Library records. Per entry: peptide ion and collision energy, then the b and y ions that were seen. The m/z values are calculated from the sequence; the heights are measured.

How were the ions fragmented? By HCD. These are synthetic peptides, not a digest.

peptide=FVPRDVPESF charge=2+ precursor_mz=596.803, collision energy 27
166.086[83] "y1";
247.144[22] "b2";
253.118[76] "y2";
406.227[3] "b7²⁺";
470.748[4] "b8²⁺";
473.735[8] "y8²⁺";
479.214[28] "y4";
500.298[2] "b4";
578.282[12] "y5";
615.325[14] "b5";
714.393[55] "b6";
940.489[75] "b8";
946.463[100] "y8";
1027.521[35] "b9"

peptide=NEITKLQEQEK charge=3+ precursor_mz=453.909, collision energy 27
147.113[4] "y1";
244.093[16] "b2";
276.155[2] "y2";
357.177[3] "b3";
387.703[2] "y6²⁺";
404.214[3] "y3";
451.751[23] "y7²⁺";
502.275[100] "y8²⁺";
533.257[8] "y4";
558.817[58] "y9²⁺";
623.338[10] "y10²⁺";
661.315[7] "y5";
774.399[15] "y6";
902.494[4] "y7";
1003.542[2] "y8"

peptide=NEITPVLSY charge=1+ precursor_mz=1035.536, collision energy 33
182.081[8] "y1";
244.093[95] "b2";
269.113[19] "y2";
357.177[75] "b3";
382.197[29] "y3";
458.225[68] "b4";
481.266[3] "y4";
555.277[13] "b5";
578.318[100] "y5";
654.346[15] "b6";
679.366[20] "y6";
767.430[5] "b7";
854.462[2] "b8"

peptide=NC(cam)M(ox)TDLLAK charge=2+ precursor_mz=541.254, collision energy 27
147.113[29] "y1";
218.150[49] "y2";
275.081[52] "b2";
331.234[20] "y3";
404.218[2] "y7²⁺";
422.116[9] "b3";
444.318[17] "y4";
484.233[100] "y8²⁺";
523.164[3] "b4";
559.345[17] "y5";
638.191[8] "b5";
660.393[57] "y6";
751.275[8] "b6";
807.428[68] "y7";
864.359[5] "b7";
935.396[2] "b8";
967.459[5] "y8"

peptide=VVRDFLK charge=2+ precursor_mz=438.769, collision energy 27
147.113[75] "y1";
199.144[4] "b2";
235.640[1] "b4²⁺";
260.197[11] "y2";
309.174[4] "b5²⁺";
355.245[4] "b3";
389.235[6] "y6²⁺";
407.265[23] "y3";
470.272[47] "b4";
522.292[2] "y4";
617.341[62] "b5";
678.393[11] "y5";
730.425[100] "b6";
777.462[8] "y6"

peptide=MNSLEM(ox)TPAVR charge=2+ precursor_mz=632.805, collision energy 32
175.119[26] "y1";
246.091[62] "b2";
274.187[5] "y2";
333.123[39] "b3";
410.205[5] "y7²⁺";
442.277[63] "y4";
466.747[4] "y8²⁺";
510.263[3] "y9²⁺";
543.325[37] "y5";
567.285[4] "y10²⁺";
690.360[61] "y6";
819.403[100] "y7";
932.487[30] "y8";
1019.519[57] "y9";
1133.562[12] "y10"

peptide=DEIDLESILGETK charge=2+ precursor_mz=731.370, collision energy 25
147.113[4] "y1";
245.077[100] "b2";
248.160[18] "y2";
358.161[28] "b3";
377.203[6] "y3";
434.225[41] "y4";
473.188[40] "b4";
495.279[2] "y9²⁺";
547.309[26] "y5";
586.272[17] "b5";
609.335[21] "y11²⁺";
660.393[11] "y6";
715.314[12] "b6";
747.425[46] "y7";
802.346[5] "b7";
876.467[52] "y8";
915.431[4] "b8";
989.551[24] "y9";
1028.515[4] "b9";
1085.536[1] "b10";
1104.578[59] "y10";
1214.579[1] "b11";
1217.662[15] "y11"

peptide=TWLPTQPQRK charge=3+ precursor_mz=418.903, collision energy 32
147.113[5] "y1";
264.666[7] "y4²⁺";
288.134[57] "b2";
303.214[4] "y2";
328.696[2] "y5²⁺";
379.219[10] "y6²⁺";
401.218[9] "b3";
427.746[91] "y7²⁺";
431.272[4] "y3";
484.288[26] "y8²⁺";
528.325[100] "y4";
656.384[27] "y5";
757.432[40] "y6";
854.484[23] "y7"

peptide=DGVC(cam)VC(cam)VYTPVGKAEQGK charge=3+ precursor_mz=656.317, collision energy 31
147.113[7] "y1";
173.056[18] "b2";
204.134[11] "y2";
272.124[31] "b3";
332.193[7] "y3";
408.732[2] "y8²⁺";
432.155[17] "b4";
457.259[44] "y9²⁺";
461.235[7] "y4";
507.783[18] "y10²⁺";
531.223[5] "b5";
532.273[15] "y5";
589.314[18] "y11²⁺";
638.848[16] "y12²⁺";
660.367[5] "y6";
691.254[3] "b6";
717.389[32] "y7";
718.864[100] "y13²⁺";
768.398[42] "y14²⁺";
790.322[3] "b7";
816.457[8] "y8";
848.413[58] "y15²⁺";
897.948[2] "y16²⁺";
913.510[100] "y9";
1014.558[35] "y10";
1177.621[38] "y11";
1276.690[10] "y12";
1436.720[8] "y13"

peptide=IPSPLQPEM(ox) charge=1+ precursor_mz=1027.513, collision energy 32
166.053[10] "y1";
211.144[20] "b2";
295.096[9] "y2";
298.176[18] "b3";
392.149[100] "y3";
395.229[21] "b4";
508.313[17] "b5";
520.207[11] "y4";
636.372[85] "b6";
730.344[22] "y6";
733.424[2] "b7";
817.376[4] "y7";
862.467[7] "b8";
914.429[8] "y8"

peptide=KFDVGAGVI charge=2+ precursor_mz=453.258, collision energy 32
132.102[100] "y1";
231.170[5] "y2";
276.171[3] "b2";
309.666[3] "b6²⁺";
338.177[1] "b7²⁺";
391.198[12] "b3";
490.266[7] "b4";
547.287[20] "b5";
618.325[14] "b6";
675.346[76] "b7";
774.414[25] "b8"

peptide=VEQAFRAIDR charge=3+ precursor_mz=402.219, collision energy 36
175.119[100] "y1";
229.118[11] "b2";
290.146[10] "y2";
389.222[6] "y6²⁺";
403.230[13] "y3";
424.741[14] "y7²⁺";
474.267[40] "y4";
488.770[42] "y8²⁺";
553.291[63] "y9²⁺";
802.421[15] "b7"